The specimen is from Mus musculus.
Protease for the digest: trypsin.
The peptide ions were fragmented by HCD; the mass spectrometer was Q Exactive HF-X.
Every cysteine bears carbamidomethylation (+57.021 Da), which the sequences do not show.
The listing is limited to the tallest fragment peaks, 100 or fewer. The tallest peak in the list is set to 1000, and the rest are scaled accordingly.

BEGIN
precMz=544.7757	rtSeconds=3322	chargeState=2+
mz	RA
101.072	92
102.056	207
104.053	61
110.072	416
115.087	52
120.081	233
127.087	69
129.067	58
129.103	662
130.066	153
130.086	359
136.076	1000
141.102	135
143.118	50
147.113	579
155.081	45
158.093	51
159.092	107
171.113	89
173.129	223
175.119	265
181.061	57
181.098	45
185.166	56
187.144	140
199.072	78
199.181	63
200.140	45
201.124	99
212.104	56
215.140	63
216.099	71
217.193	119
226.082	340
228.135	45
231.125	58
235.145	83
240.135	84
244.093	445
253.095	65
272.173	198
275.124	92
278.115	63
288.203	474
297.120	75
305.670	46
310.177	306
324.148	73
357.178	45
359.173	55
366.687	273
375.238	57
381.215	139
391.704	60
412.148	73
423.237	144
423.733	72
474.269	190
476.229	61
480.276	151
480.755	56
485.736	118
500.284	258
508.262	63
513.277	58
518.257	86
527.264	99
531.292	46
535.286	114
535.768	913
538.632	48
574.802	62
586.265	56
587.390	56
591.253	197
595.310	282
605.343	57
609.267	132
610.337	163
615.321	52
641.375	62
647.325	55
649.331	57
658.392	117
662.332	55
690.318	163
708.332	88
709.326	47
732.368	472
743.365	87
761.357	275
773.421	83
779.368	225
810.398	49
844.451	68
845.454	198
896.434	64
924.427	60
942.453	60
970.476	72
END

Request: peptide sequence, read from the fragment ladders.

A precursor at m/z 544.7757 with charge 2+ means a neutral mass of 1087.537 Da.

From the C-terminus, the y series, with water plus one proton (19.018) as its origin:
y1 147.113: +128.095 = K
y2 310.177: +163.064 = Y
y3 381.215: +71.038 = A
y4 480.276: +99.061 = V
y5 595.310: +115.034 = D
y6 732.368: +137.058 = H
y7 845.454: +113.086 = L/I
Between the last y ion and the whole peptide (MH+): 243.09 = a gap (could be D + Q, or E + N, or G + W, in either order)

Reading from the N-terminal end, the b series starts at a proton (1.007):
b2 244.093: +243.086 = a gap (could be D + Q, or E + N, or G + W, in either order)
b3 357.178: +113.085 = L/I
b5 609.267: +252.089 = a gap (could be D + H, in either order)
b6 708.332: +99.065 = V
b7 779.368: +71.036 = A
Gap between the last b ion and the whole peptide (MH+, less water): 291.17 = a gap (could be K + Y, in either order)

Reading, N- to C-terminus: <243.086>LHDVAYK (unresolved stretches are given as masses). Mass does not tell L from I, so L stands for either.

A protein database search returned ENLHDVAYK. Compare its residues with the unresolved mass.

The gap of 243.086 is EN, calculated 243.086.
Its calculated mass is 1087.530 Da, and the precursor gives 1087.537.

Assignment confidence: 0.99
Labelled peaks: 147.113 [y1], 310.177 [y2], 381.215 [y3], 480.276 [y4], 595.310 [y5], 732.368 [y6], 366.687 [y6^2], 845.454 [y7], 244.093 [b2], 357.178 [b3], 609.267 [b5], 708.332 [b6], 779.368 [b7], 129.103 [y1-18], 130.086 [y1-17], 226.082 [b2-18], 476.229 [b4-18], 591.253 [b5-18], 690.318 [b6-18], 761.357 [b7-18], 924.427 [b8-18], 102.056 [a1], 216.099 [a2], 535.768 [precursor-18^2], 143.118 [VA-28 internal], 171.113 [VA internal], 200.140 [NL-28 internal], 228.135 [NL internal], 253.095 [HD internal], 110.072 [imm(H)], 136.076 [imm(Y)]